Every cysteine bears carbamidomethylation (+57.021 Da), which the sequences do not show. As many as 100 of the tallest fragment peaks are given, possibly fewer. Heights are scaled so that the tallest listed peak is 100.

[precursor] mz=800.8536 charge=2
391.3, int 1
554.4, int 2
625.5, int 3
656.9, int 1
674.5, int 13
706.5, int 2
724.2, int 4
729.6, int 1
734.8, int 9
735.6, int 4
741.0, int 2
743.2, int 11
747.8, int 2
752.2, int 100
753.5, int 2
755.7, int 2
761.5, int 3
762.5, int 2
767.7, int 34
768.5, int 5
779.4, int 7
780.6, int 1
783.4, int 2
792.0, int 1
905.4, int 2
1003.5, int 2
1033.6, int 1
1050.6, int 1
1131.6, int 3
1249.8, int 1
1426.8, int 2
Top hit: GPVSEGAGS(ph)PKYSER
P(correct): 98%
Calculated mass: 1599.6930 Da; Share of listed intensity explained: 63%; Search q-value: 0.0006; Precursor neutral mass: 1599.693 Da
Annotation: 391.3 (y3), 554.4 (y4), 625.5 (y12-H3PO4++), 674.5 (y12++), 724.2 (y13++), 752.2 (precursor-H3PO4++), 761.5 (y6-H2O), 779.4 (y6), 780.6 (y6 13C), 1033.6 (y10-H3PO4), 1131.6 (y10), 1249.8 (y12-H3PO4), 1426.8 (b14)

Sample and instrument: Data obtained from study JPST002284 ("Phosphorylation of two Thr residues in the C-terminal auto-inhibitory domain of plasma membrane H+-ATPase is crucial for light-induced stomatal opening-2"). The sample was prepared from Arabidopsis thaliana. Phosphoproteome analysis of Arabidopsis guard cell protoplasts from wild type and phot1-5 phot2-1 mutant, kept under red light with or without a blue light pulse. The aim is to find which H+-ATPase sites are phosphorylated in response to blue light in a phototropin-dependent way. The sample: material: guard cell protoplasts; extract: phosphopeptide enrichment (HAMMOC titania). The enzyme used for digestion was trypsin. Measurements were performed with LTQ Orbitrap as the instrument. Fragment masses are of low resolution, good to about 0.5 m/z.